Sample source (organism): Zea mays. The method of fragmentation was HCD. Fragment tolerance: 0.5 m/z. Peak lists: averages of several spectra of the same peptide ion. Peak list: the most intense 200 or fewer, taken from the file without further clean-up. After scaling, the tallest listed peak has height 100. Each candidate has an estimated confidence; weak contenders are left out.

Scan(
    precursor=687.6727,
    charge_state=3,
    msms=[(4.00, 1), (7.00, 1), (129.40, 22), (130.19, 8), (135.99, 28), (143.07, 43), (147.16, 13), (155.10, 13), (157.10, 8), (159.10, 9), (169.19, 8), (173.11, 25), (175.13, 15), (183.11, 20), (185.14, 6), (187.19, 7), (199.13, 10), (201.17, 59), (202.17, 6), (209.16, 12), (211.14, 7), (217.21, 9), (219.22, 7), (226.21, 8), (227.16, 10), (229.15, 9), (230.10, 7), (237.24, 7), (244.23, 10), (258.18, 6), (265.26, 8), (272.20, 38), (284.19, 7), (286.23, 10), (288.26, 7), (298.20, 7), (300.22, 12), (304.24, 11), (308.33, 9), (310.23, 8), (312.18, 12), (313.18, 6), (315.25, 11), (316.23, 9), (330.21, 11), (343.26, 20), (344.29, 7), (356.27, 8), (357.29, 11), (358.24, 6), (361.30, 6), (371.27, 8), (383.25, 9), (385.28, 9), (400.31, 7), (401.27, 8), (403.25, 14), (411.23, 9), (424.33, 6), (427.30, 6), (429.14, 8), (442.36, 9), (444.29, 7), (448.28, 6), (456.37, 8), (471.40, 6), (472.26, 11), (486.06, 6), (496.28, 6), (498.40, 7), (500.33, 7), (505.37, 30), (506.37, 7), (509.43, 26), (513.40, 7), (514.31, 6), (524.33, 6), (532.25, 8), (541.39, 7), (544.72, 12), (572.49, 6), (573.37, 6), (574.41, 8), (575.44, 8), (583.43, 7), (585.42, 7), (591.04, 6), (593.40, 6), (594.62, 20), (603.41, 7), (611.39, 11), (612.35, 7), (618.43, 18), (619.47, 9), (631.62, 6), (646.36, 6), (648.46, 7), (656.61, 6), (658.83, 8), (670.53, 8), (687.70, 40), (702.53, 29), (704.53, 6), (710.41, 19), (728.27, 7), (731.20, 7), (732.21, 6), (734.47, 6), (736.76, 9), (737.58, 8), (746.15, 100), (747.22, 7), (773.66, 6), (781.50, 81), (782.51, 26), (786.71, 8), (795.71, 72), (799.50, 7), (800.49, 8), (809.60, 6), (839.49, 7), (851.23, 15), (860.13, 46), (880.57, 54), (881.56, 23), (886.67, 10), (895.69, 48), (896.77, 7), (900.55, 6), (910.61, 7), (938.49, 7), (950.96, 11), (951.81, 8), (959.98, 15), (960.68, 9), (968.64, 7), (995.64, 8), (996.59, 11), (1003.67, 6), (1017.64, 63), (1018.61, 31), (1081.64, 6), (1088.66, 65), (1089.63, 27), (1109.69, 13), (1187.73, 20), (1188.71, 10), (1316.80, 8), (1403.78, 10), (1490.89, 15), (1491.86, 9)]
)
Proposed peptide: AAEAEVSSEVAHVYLGSWR
Confidence: 0.99
Modifications: none
Monoisotopic mass: 2059.9963 Da
Matched intensity: 51%
Backbone bonds with an ion: 18 of 18
Fragment matches: b2 143.07; imm W 159.10; y1 175.13; a3 244.23; b3 272.20; a4 315.25; b4 343.26; y2 361.30; a5 444.29; y3 448.28; b5 472.26; y4 505.37; y4 isotope 506.37; y8++ 509.43; y10++ 594.62; y5 618.43; y5 isotope 619.47; y12++ 702.53; y13++ 746.15; y6 781.50; y6 isotope 782.51; y14++ 795.71; b17++ or y15-H2O++ 851.23; y15++ 860.13; y7 880.57; y7 isotope 881.56; y16-H2O++ 886.67; y16++ 895.69; y17++ 959.98; y18++ 995.64; y8 1017.64; y8 isotope 1018.61; y9 1088.66; y9 isotope 1089.63; y10 1187.73; y10 isotope 1188.71; y11 1316.80; y12 1403.78; y13 1490.89; y13 isotope 1491.86